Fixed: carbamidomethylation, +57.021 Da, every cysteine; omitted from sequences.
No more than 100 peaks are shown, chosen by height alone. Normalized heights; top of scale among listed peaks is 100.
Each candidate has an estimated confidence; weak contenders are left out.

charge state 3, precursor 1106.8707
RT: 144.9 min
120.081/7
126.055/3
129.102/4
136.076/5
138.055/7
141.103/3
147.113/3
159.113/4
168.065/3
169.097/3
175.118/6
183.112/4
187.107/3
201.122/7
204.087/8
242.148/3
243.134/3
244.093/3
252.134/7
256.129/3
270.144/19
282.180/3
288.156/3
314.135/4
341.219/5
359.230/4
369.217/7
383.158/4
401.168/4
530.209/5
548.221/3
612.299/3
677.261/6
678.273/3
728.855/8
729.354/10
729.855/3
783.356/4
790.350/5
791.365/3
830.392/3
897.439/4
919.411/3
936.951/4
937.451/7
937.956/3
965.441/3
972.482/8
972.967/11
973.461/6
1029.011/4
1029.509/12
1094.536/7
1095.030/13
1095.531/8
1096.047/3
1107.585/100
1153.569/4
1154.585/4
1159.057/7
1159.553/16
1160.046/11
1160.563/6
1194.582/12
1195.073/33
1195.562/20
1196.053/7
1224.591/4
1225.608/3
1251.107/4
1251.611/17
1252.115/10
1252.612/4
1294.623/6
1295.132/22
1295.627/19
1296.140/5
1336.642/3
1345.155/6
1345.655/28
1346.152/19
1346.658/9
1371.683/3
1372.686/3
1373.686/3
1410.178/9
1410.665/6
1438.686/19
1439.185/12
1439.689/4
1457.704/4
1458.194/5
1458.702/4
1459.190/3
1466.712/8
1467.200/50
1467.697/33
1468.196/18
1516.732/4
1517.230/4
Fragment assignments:
mz,ion
175.118,y1 +R
728.855,y12++
936.951,y16++
972.482,y17++ +A
1029.011,y18++ +I
1094.536,y19++ +M
1159.057,y20++ +E
1194.582,y21++ +A
1251.107,y22++ +L
1294.623,y23++ +S
1345.155,y24++ +T
1466.712,y27++ +GGE
201.122,b2 +LS
288.156,b3 +S
1438.686,y12-H2O
1336.642,y24-NH3++
1457.704,y27-H2O++
183.112,b2-H2O
270.144,b3-H2O
369.217,b4-H2O
612.299,b7-H2O
244.093,internal GGE
120.081,imm F
729.354,y12++ iso1
729.855,y12++ iso2
937.451,y16++ iso1
937.956,y16++ iso2
1095.030,y19++ iso1
1095.531,y19++ iso2
1159.553,y20++ iso1
1160.046,y20++ iso2
1439.689,y12-H2O iso1
1458.194,y27-H2O++ iso1
1458.702,y27-H2O++ iso2
Top hit: LSSVGGETSLAEMIATLSDACEREFGFLATR
Match probability: 99%
Calculated monoisotopic mass: 3317.5908 Da
Precursor error: -0.2 ppm
Intensity explained: 28%
Bond coverage: 14 of 30
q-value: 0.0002
Neutral mass: 3317.590 Da
Order not fixed by the main ion series: L1-S2, G5-E7, T16-D19, A20-T30

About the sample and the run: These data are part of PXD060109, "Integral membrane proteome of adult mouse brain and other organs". The sample was obtained from Mus musculus. Sample conditions: genotype: wild type; material: forebrain; extract: integral membrane fraction (carbonate-extracted); time: adult. Cleaved with trypsin.